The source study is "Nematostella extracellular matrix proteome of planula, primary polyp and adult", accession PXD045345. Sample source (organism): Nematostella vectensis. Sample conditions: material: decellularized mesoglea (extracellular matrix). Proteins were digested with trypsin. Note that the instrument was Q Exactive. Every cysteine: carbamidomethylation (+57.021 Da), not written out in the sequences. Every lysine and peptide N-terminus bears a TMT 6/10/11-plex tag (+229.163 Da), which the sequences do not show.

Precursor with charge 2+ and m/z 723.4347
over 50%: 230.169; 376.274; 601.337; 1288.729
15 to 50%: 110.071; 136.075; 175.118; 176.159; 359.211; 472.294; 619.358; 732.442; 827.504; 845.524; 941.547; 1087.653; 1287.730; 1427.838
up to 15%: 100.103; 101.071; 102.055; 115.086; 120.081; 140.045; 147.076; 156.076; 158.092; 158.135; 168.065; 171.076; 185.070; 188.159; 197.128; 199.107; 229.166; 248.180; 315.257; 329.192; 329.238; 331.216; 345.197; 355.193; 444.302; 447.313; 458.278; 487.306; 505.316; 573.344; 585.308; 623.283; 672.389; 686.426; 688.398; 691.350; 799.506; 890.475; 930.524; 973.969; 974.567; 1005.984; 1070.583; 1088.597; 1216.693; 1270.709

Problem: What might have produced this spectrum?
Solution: ELELLNEK
Match probability: 99%
Alternatives: none found

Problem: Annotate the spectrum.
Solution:
- immonium E, 102.055
- cleaved tag, 230.169
- a1, 331.216
- b1, 359.211
- y1, 376.274
- a2, 444.302
- b2, 472.294
- y2-H2O, 487.306
- y2, 505.316
- a3, 573.344
- b3, 601.337
- y3, 619.358
- y4, 732.442
- a5, 799.506
- b5, 827.504
- y5, 845.524
- b6, 941.547
- y6, 974.567
- b7, 1070.583
- y7, 1087.653

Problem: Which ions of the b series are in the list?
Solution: b1, b2, b3, b5, b6 and b7.

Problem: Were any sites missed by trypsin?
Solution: The peptide contains none.